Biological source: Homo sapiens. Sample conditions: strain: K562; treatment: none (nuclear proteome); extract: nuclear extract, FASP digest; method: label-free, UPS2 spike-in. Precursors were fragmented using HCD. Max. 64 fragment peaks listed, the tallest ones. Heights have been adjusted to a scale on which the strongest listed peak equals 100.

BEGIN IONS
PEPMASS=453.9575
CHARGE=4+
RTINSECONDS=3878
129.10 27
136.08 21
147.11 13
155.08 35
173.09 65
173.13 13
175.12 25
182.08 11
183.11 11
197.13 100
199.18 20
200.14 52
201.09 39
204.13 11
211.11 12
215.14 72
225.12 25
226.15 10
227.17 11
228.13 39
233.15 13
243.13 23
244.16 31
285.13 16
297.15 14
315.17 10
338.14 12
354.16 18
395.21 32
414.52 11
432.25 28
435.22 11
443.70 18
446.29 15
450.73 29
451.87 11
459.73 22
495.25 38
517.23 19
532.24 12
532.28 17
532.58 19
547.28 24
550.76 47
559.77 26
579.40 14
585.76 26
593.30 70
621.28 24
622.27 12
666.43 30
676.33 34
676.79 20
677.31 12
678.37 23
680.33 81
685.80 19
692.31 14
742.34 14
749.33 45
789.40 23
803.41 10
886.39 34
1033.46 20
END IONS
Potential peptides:
* AEELEAHFHGC[Carbamidomethyl]GSVNR (0.99)
Calculated mass: 1811.8009 Da
Mass error: -0.0 ppm
Bonds covered: 11 of 15
Source protein: Polyadenylate-binding protein 2 (PABPN1, Q86U42)
Protein's organism: Homo sapiens
Residues whose order the peaks leave open: A1-E2, G12-N15
Fragment matches: a2 173.09; y7 749.33; b2 201.09; y8 886.39; y10++ 585.76; y1 175.12; y11++ 621.28; y9 1033.46; y12-H2O++ 676.79; y9++ 517.23; y12++ 685.80; y8++ 443.70; y5 532.28; y13++ 742.34; y6 692.31; y6-NH3++ 338.14; y11+++ 414.52